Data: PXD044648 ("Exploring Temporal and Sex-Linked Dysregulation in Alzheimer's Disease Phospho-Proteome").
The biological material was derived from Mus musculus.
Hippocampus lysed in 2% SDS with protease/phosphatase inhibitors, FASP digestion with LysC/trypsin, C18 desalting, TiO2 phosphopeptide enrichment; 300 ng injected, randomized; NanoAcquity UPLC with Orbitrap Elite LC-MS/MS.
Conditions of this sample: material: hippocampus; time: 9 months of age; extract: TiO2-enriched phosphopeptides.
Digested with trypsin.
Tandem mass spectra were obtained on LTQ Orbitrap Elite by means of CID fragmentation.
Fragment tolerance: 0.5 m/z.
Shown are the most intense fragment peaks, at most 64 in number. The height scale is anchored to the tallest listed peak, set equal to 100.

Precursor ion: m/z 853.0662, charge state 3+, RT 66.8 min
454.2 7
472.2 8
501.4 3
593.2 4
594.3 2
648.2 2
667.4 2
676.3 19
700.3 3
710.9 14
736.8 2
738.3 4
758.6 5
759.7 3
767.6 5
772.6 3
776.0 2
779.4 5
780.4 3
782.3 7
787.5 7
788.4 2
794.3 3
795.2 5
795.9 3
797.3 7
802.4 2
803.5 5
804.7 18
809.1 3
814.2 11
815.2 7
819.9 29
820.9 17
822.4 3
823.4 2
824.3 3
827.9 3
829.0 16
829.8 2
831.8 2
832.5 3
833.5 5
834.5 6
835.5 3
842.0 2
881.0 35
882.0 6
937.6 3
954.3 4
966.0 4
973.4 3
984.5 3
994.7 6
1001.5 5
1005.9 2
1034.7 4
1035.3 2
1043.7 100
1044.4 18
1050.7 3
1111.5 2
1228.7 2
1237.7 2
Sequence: AAETVPDLPS(+79.97)PPTEAPAPASNTSTR
How sure: very likely
Formula: C105H170N29O43P
Mass error: +0.9 ppm
Share of listed intensity explained: 37%
Matched peaks: 1043.7 y20++, 881.0 y17++, 814.2 b17-H3PO4++, 472.2 b5+, 454.2 b5-H2O+, 797.3 b8+, 1001.5 y10+, 833.5 y8+